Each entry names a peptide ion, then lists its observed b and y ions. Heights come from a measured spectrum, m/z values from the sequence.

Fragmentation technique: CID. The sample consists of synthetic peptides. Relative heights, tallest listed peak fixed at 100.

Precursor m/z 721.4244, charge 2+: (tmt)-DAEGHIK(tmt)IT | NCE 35
#1 345.197/13 [b1]
#2 416.234/4 [b2]
#3 545.277/16 [b3]
#4 549.329/1 [y8++]
#5 590.407/17 [y3]
#6 602.298/7 [b4]
#7 605.353/100 [b7++]
#8 661.895/62 [b8++]
#9 703.492/15 [y4]
#10 739.357/14 [b5]
#11 840.550/5 [y5]
#12 852.441/12 [b6]
#13 897.572/17 [y6]
#14 1026.615/4 [y7]
#15 1097.652/13 [y8]

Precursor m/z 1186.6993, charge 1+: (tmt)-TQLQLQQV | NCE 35
#1 459.276/17 [b2]
#2 572.361/26 [b3]
#3 700.419/85 [b4]
#4 813.503/71 [b5]
#5 856.489/1 [y7]
#6 941.562/100 [b6]
#7 1069.620/88 [b7]

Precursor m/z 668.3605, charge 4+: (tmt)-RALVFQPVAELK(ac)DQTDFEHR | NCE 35
#1 268.793/1 [y6+++]
#2 285.700/9 [b3++]
#3 294.648/10 [y4++]
#4 312.178/14 [y2]
#5 349.821/2 [y8+++]
#6 352.162/2 [y5++]
#7 402.685/9 [y6++]
#8 406.523/1 [y9+++]
#9 408.768/2 [b5++]
#10 441.220/13 [y3]
#11 457.308/20 [b2]
#12 466.715/9 [y7++]
#13 472.798/40 [b6++]
#14 487.232/4 [y11+++]
#15 510.911/2 [y12+++]
#16 521.324/20 [b7++]
#17 524.228/2 [y8++]
#18 541.998/3 [b12+++]
#19 543.934/4 [y13+++]
#20 570.393/38 [b3]
#21 576.285/8 [y14+++]
#22 580.340/13 [b13+++]
#23 588.289/24 [y4]
#24 606.377/40 [b9++]
#25 609.281/14 [y9++]
#26 618.971/12 [y15+++]
#27 623.026/2 [b14+++]
#28 656.709/55 [b15+++]
#29 670.898/18 [b10++]
#30 701.016/5 [y17+++]
#31 703.316/41 [y5]
#32 727.440/86 [b11++]
#33 730.344/8 [y11++]
#34 744.074/6 [b17+++]
#35 765.863/4 [y12++]
#36 787.088/11 [b18+++]
#37 804.363/47 [y6]
#38 812.493/53 [b12++]
#39 815.397/14 [y13++]
#40 816.529/11 [b5]
#41 832.774/19 [b19+++]
#42 863.923/27 [y14++]
#43 870.006/100 [b13++]
#44 927.953/4 [y15++]
#45 932.422/23 [y7]
#46 934.036/14 [b14++]
#47 944.588/13 [b6]
#48 984.559/7 [b15++]
#49 1001.487/2 [y16++]
#50 1042.073/17 [b16++]
#51 1047.449/38 [y8]
#52 1051.021/4 [y17++]
#53 1107.563/1 [y18++]
#54 1115.607/3 [b17++]
#55 1140.709/2 [b8]
#56 1143.082/1 [y19++]
#57 1180.128/6 [b18++]
#58 1217.555/2 [y9]
#59 1330.639/4 [y10]

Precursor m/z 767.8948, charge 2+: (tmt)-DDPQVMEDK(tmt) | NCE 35
#1 345.197/17 [b1]
#2 376.276/30 [y1]
#3 460.224/100 [b2]
#4 491.303/6 [y2]
#5 620.345/5 [y3]
#6 685.335/5 [b4]
#7 751.386/12 [y4]
#8 784.404/4 [b5]
#9 850.454/4 [y5]
#10 915.444/3 [b6]
#11 978.513/1 [y6]
#12 1044.487/5 [b7]
#13 1075.566/84 [y7]
#14 1159.514/19 [b8]
#15 1190.592/8 [y8]

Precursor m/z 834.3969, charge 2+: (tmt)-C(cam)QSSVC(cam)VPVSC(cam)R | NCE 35
#1 335.150/3 [y2]
#2 359.189/1 [y6++]
#3 390.201/24 [b1]
#4 422.182/9 [y3]
#5 518.259/19 [b2]
#6 521.250/4 [y4]
#7 532.255/4 [y9++]
#8 575.771/1 [y10++]
#9 605.291/15 [b3]
#10 618.303/97 [y5]
#11 692.323/28 [b4]
#12 717.371/18 [y6]
#13 791.392/34 [b5]
#14 877.402/39 [y7]
#15 951.423/79 [b6]
#16 976.470/21 [y8]
#17 1050.491/100 [b7]
#18 1063.502/33 [y9]
#19 1147.544/4 [b8]
#20 1150.534/43 [y10]
#21 1246.612/21 [b9]
#22 1278.593/28 [y11]
#23 1333.644/4 [b10]
#24 1493.675/9 [b11]

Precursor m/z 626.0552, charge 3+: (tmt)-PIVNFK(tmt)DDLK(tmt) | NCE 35
#1 376.276/14 [y1]
#2 489.360/100 [y2]
#3 604.387/43 [y3]
#4 636.889/29 [b7++]
#5 669.395/14 [y7++]
#6 694.403/71 [b8++]
#7 719.414/29 [y4]
#8 750.945/29 [b9++]

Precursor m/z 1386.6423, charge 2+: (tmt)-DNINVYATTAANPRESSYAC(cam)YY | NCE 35
#1 459.240/18 [b2]
#2 505.175/1 [y3]
#3 572.324/22 [b3]
#4 686.367/71 [b4]
#5 739.276/2 [y5]
#6 740.812/4 [y12++]
#7 785.435/69 [b5]
#8 865.955/5 [b14++]
#9 877.378/1 [y15++]
#10 913.340/1 [y7]
#11 930.476/11 [b15++]
#12 948.499/59 [b6]
#13 973.992/7 [b16++]
#14 1017.508/10 [b17++]
#15 1019.536/46 [b7]
#16 1042.382/2 [y8]
#17 1099.040/27 [b18++]
#18 1100.984/1 [y19++]
#19 1120.584/28 [b8]
#20 1134.558/18 [b19++]
#21 1198.483/6 [y9]
#22 1214.574/27 [b20++]
#23 1221.631/13 [b9]
#24 1292.668/15 [b10]
#25 1295.536/100 [y10]
#26 1363.706/17 [b11]
#27 1409.579/31 [y11]
#28 1477.748/40 [b12]
#29 1480.616/36 [y12]
#30 1551.653/34 [y13]
#31 1574.801/1 [b13]
#32 1652.701/36 [y14]
#33 1730.902/3 [b14]
#34 1753.749/45 [y15]
#35 1824.786/53 [y16]
#36 1859.945/4 [b15]
#37 1946.977/2 [b16]
#38 1987.849/64 [y17]